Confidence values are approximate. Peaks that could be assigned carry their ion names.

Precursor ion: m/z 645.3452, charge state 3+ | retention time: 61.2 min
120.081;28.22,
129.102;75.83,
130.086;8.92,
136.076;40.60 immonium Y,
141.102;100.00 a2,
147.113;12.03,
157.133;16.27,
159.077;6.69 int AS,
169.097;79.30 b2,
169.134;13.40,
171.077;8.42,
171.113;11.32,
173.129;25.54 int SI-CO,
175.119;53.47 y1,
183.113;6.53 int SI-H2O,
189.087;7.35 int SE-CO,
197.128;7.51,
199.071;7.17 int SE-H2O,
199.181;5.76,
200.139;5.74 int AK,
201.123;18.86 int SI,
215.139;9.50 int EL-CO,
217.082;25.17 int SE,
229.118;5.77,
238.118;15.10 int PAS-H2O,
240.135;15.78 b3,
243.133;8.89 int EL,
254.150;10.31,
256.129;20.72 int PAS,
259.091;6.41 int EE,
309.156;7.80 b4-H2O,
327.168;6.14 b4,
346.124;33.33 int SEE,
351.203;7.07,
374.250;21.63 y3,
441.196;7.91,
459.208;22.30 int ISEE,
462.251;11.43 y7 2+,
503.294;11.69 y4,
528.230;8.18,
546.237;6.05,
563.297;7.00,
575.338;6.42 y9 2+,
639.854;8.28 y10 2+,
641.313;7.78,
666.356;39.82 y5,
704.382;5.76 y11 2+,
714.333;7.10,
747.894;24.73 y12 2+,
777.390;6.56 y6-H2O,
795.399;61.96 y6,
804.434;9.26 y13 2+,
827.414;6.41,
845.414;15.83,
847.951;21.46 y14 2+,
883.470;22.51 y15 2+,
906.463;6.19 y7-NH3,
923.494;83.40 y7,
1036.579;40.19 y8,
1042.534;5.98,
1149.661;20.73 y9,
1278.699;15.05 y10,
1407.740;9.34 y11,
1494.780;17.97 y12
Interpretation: APASISEELIKEYEAKR [99%]
Elemental formula: C85H140N22O29 | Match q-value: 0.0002 | Source protein: Elongation factor G 2 (fusA2, Q73NV3) | Taxon: Treponema denticola | Precursor neutral mass: 1933.014 Da | Stretches of unproven order: A1-P2, A15-K16

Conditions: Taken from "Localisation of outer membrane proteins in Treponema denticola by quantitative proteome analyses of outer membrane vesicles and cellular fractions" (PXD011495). The biological material was derived from Treponema denticola ATCC 35405. Experimental condition: strain: ATCC 35405. The enzyme used for digestion was trypsin. MS instrument: Q Exactive.